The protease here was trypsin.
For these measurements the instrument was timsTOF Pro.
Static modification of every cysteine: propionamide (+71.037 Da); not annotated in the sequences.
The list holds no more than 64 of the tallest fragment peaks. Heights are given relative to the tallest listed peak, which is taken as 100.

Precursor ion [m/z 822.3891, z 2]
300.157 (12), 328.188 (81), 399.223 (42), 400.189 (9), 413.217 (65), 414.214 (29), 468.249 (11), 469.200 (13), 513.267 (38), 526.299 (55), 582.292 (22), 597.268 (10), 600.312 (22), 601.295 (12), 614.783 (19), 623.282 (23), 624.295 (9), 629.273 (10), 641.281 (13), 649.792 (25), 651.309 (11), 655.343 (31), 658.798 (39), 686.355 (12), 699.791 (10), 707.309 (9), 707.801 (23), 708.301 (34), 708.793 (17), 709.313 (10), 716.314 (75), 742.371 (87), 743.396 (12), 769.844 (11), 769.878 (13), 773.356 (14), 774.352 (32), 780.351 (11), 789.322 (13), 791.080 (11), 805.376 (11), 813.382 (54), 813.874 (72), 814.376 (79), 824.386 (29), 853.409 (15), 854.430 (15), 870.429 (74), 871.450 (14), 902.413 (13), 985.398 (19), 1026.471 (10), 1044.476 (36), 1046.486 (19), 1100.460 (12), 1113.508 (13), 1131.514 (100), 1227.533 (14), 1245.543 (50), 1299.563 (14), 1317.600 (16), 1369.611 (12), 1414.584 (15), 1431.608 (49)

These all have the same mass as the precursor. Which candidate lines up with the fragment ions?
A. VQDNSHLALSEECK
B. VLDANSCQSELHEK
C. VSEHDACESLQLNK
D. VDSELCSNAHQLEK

Choice B (VLDANSCQSELHEK). In terms of matched b and y ions, the counts are 1 for A, 17 for B, 0 for C and 0 for D.

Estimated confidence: 99%
Peaks accounted for:
  413.217 y3
  526.299 y4
  655.343 y5
  742.371 y6
  870.429 y7
  1044.476 y8
  1131.514 y9
  1245.543 y10
  623.282 y10²⁺
  658.798 y11²⁺
  1431.608 y12
  716.314 y12²⁺
  328.188 b3
  399.223 b4
  513.267 b5
  774.352 b7
  902.413 b8
  853.409 y7-NH3
  1026.471 y8-H2O
  1113.508 y9-H2O
  1227.533 y10-H2O
  1299.563 y11-NH3
  649.792 y11-H2O²⁺
  1414.584 y12-NH3
  707.309 y12-H2O²⁺
  707.801 y12-NH3²⁺
  582.292 b6-H2O
  1100.460 b10-H2O
  813.382 prec-H2O²⁺
  813.874 prec-NH3²⁺
  300.157 int. LDA
  708.301 y12-NH3²⁺ isotope
  814.376 prec-NH3²⁺ isotope